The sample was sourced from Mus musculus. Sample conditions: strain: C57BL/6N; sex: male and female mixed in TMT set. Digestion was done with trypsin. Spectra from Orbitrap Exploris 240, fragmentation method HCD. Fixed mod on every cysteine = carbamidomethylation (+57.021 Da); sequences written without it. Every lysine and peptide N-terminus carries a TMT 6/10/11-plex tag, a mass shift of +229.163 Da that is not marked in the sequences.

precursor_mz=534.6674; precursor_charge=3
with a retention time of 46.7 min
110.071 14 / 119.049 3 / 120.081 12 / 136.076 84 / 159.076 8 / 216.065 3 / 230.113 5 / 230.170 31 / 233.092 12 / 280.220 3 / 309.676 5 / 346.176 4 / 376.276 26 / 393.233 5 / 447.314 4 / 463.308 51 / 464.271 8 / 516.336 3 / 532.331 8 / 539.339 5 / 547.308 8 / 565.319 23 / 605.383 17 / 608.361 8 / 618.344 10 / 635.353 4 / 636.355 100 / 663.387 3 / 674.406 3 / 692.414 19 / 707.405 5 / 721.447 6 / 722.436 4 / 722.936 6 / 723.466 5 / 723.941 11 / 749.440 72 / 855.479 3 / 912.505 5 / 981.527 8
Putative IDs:
1) KLTFDYK (80%)
Fragment ions:
mz,ion
120.08,Imm-F
136.08,Imm-Y
230.17,cleaved tag
376.28,y1
532.33,b5^2
539.34,y2
636.36,y3-18